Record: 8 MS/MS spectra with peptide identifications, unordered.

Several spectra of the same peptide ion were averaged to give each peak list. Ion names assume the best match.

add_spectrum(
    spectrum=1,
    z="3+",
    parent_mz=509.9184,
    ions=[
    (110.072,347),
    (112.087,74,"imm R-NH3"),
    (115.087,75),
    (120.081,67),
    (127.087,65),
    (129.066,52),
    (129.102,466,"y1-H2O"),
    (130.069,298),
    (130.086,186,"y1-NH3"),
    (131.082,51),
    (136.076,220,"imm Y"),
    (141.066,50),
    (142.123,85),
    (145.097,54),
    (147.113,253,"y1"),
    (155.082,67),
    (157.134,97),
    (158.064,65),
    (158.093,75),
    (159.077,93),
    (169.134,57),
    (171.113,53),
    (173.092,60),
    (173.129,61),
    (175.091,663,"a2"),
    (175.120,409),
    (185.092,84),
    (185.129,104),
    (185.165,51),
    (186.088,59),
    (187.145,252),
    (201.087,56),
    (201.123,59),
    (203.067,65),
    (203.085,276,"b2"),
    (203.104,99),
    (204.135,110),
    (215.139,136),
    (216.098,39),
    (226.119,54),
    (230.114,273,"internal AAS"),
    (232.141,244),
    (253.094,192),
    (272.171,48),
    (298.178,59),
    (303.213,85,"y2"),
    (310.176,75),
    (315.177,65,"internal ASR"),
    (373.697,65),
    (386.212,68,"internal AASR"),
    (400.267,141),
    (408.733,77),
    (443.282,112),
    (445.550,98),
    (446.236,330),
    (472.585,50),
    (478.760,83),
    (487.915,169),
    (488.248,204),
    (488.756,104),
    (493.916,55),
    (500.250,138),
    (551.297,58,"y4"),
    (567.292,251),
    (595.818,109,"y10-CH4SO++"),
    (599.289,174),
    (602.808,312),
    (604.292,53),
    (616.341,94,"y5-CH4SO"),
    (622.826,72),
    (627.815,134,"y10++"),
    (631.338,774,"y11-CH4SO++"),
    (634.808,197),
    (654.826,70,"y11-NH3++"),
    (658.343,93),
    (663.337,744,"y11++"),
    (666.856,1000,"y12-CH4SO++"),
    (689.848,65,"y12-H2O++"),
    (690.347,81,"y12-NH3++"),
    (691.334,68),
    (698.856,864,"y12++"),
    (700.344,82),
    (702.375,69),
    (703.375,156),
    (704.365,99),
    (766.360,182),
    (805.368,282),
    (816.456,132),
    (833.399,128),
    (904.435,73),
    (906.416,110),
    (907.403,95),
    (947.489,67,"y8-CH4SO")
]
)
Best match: MAASRPYAETM[Oxidation]RK (secure)
Calculated monoisotopic mass: 1526.7334 Da | Intensity explained: 45%

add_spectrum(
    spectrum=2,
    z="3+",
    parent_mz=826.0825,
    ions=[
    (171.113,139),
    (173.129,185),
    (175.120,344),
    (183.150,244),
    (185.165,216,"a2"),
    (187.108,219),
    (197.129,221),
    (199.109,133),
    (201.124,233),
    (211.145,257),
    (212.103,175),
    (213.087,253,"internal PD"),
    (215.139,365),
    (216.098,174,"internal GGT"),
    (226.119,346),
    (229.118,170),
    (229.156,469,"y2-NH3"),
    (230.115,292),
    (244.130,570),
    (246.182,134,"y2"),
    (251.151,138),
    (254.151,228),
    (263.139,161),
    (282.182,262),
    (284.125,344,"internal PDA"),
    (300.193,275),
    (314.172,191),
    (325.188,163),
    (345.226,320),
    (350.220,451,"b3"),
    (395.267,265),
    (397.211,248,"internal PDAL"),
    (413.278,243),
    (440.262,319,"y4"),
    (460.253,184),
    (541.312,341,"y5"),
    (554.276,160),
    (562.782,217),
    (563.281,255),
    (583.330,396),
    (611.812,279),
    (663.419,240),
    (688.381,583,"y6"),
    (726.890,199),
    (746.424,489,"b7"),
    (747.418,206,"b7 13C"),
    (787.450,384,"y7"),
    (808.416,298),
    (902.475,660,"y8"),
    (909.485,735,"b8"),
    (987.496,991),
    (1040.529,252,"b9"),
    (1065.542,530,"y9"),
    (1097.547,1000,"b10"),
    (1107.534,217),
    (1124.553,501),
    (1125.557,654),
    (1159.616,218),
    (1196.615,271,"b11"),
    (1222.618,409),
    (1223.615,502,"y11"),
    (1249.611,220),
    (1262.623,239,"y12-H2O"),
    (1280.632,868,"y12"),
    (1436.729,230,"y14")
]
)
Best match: LVHPDALYMGVGGTYDVFTGHVK (secure)
Calculated monoisotopic mass: 2475.2257 Da | Intensity explained: 46%

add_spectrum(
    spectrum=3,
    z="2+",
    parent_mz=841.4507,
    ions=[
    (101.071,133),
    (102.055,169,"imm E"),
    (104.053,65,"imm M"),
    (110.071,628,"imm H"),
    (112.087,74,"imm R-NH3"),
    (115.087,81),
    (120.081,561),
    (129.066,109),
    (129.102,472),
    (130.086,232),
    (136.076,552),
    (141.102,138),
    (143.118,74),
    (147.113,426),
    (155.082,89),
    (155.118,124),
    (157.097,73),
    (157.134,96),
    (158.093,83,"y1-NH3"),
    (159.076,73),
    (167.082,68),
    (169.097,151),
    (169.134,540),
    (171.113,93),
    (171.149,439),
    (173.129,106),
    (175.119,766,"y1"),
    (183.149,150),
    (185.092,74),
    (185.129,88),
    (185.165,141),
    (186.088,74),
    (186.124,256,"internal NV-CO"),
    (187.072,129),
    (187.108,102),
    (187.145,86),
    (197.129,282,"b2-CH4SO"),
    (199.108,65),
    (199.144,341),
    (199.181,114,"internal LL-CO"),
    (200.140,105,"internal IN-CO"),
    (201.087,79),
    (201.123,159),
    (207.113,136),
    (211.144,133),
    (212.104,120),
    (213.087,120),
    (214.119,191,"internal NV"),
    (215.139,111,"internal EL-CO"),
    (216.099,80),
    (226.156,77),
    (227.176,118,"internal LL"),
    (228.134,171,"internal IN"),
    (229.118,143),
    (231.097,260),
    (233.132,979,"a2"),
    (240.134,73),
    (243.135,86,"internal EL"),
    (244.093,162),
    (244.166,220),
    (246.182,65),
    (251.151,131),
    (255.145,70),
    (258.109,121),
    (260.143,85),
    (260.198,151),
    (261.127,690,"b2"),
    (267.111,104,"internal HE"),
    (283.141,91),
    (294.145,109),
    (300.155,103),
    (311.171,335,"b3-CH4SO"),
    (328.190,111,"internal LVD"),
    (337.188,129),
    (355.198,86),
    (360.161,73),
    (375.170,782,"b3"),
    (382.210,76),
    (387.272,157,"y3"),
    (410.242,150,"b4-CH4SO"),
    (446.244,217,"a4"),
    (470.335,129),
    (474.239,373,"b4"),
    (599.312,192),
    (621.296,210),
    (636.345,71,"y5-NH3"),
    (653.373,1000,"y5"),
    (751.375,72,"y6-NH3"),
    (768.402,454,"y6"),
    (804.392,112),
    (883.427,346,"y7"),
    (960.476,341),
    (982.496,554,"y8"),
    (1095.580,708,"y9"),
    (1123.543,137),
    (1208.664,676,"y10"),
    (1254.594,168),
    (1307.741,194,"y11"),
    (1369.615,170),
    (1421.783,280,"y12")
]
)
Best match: M[Oxidation]INVLLVDDHELVR (secure)
Calculated monoisotopic mass: 1680.8869 Da | Intensity explained: 52%

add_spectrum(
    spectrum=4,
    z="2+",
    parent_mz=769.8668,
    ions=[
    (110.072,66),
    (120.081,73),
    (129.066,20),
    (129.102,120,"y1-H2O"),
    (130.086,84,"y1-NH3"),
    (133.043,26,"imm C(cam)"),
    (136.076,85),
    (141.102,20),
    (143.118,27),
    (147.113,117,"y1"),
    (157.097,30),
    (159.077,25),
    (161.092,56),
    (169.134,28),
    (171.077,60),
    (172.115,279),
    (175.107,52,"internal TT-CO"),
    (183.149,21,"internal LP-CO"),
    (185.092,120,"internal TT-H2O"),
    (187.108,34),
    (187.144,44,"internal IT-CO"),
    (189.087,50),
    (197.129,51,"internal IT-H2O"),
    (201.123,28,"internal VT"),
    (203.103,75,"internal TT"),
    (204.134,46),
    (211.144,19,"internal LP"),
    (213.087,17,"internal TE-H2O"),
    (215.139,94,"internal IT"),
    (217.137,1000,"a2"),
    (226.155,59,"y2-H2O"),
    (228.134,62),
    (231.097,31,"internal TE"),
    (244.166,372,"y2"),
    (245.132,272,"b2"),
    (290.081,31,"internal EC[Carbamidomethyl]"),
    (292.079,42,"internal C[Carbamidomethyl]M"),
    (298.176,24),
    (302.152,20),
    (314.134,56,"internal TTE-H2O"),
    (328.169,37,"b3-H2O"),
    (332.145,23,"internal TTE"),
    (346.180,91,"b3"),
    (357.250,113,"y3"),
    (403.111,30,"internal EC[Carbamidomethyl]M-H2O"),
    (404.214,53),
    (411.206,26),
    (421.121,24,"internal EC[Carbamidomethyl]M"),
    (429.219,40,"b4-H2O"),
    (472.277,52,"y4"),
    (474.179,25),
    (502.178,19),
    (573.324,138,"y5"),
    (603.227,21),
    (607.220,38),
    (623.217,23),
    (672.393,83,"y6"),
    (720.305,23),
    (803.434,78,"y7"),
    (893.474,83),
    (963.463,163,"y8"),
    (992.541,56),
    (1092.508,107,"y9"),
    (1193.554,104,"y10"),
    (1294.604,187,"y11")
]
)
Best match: MITTEC[Carbamidomethyl]MVTDLPK (secure)
Calculated monoisotopic mass: 1537.7190 Da | Intensity explained: 74%

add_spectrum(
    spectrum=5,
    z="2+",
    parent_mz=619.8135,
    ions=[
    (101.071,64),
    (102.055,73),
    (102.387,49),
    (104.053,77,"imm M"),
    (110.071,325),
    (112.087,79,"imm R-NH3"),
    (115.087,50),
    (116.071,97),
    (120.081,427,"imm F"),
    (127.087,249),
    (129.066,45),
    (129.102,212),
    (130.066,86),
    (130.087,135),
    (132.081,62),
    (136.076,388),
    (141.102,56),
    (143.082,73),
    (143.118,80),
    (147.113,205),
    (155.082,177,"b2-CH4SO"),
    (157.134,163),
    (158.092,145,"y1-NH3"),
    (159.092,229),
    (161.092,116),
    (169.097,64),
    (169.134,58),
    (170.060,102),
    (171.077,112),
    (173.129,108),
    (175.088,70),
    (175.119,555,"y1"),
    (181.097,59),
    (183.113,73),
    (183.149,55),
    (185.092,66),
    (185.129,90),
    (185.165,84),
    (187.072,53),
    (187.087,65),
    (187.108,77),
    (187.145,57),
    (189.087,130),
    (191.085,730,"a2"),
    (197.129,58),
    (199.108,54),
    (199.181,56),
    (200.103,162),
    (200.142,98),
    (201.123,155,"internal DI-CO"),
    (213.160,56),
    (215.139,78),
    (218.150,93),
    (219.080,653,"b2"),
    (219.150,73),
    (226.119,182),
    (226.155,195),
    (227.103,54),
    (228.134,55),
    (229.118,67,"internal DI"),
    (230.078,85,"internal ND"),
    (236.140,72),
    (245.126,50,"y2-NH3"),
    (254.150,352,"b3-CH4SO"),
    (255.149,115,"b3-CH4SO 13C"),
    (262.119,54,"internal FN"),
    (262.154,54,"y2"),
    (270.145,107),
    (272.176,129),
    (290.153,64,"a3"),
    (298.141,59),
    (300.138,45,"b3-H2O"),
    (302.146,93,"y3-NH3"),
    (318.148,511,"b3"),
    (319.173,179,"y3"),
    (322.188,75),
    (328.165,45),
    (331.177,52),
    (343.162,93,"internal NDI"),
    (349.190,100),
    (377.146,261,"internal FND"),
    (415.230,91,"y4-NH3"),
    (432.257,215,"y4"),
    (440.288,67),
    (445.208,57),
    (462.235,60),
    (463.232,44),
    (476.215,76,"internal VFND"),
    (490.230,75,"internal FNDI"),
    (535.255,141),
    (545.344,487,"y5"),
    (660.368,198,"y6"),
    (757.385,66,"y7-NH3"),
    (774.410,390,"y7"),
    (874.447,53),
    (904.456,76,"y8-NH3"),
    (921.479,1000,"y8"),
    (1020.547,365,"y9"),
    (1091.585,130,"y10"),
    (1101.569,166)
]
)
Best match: M[Oxidation]AVFNDILGSR (secure)
Calculated monoisotopic mass: 1237.6125 Da | Intensity explained: 56%

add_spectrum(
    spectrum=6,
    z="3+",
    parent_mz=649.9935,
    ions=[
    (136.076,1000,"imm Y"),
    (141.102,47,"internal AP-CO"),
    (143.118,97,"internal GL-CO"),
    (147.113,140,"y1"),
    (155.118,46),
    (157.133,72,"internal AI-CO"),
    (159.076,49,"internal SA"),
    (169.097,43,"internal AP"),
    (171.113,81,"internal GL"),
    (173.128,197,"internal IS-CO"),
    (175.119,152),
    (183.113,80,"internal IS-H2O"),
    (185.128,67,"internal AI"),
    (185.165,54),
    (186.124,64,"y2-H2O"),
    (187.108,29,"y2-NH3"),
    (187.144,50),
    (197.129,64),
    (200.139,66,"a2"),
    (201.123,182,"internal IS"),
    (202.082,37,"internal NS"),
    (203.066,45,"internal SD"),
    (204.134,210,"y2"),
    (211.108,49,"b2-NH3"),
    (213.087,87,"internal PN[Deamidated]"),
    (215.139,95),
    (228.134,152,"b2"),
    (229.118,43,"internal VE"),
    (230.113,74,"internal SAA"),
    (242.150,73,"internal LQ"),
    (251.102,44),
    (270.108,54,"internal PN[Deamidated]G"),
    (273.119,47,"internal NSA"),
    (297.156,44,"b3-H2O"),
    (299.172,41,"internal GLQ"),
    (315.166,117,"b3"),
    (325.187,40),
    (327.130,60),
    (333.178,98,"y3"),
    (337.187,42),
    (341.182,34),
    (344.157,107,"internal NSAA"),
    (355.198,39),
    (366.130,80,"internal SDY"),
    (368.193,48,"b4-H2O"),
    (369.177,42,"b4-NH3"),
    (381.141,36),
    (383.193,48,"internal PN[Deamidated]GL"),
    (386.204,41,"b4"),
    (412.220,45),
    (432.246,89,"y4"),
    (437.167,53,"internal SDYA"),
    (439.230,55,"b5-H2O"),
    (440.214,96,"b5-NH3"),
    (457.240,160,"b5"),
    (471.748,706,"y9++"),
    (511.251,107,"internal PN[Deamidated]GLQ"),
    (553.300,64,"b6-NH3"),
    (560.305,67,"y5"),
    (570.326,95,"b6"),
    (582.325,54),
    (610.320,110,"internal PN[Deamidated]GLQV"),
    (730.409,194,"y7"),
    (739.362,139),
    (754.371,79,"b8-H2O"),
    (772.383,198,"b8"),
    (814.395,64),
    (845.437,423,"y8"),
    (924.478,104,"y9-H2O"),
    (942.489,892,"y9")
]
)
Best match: LNSAAISDYAPN[Deamidated]GLQVEGK (secure)
Calculated monoisotopic mass: 1946.9585 Da | Intensity explained: 87%

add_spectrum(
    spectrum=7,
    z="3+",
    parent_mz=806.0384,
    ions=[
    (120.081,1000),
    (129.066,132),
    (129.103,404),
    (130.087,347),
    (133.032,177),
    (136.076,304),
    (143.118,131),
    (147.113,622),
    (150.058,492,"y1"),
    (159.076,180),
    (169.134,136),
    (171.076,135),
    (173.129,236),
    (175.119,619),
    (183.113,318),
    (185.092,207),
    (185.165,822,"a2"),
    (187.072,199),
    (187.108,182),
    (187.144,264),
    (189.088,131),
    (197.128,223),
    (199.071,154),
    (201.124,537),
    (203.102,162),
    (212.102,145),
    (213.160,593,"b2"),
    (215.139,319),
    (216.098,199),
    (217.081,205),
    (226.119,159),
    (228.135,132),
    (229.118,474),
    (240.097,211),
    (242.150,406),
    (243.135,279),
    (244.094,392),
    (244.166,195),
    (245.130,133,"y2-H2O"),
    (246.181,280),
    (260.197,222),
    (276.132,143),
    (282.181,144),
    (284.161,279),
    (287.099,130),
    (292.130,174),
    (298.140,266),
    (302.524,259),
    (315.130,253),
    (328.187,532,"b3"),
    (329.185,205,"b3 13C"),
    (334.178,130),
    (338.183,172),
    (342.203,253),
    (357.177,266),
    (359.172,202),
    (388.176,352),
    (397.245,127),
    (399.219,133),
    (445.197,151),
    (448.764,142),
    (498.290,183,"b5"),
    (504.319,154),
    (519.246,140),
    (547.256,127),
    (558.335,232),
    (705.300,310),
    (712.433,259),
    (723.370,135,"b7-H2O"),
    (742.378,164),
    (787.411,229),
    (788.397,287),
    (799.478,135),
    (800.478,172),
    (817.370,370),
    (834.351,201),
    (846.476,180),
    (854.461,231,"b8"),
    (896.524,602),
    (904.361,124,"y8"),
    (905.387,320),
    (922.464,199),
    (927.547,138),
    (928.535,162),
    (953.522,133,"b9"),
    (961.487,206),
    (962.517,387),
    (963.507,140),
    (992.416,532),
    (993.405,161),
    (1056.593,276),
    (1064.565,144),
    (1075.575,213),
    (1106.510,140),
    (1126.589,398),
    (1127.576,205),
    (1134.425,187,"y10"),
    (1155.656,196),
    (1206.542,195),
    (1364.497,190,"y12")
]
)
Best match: LVDVAQDLVVTEDDC[Carbamidomethyl]GTHEGIM (probable)
Calculated monoisotopic mass: 2415.0934 Da | Intensity explained: 16%

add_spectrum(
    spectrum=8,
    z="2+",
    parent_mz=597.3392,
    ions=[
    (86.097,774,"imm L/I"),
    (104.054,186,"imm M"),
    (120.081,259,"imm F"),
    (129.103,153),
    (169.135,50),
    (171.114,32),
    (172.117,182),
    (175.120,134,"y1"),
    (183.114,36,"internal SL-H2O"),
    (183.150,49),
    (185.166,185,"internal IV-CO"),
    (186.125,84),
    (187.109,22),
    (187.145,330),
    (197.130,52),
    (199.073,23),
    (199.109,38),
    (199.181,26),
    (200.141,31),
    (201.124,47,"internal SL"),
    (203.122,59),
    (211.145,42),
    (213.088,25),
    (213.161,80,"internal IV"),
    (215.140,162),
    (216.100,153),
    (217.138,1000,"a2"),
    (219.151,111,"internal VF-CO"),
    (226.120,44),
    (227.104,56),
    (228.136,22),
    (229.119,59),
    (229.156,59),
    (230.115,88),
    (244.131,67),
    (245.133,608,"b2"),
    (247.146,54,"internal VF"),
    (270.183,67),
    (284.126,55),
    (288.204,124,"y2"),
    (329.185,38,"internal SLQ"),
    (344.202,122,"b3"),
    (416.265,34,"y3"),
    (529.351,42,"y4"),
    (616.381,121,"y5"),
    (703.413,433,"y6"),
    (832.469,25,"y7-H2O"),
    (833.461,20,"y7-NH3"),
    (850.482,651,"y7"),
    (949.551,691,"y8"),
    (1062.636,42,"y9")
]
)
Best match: MIVFSSLQIR (secure)
Calculated monoisotopic mass: 1192.6638 Da | Intensity explained: 74%

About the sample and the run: Sample from Escherichia coli. These are HCD spectra.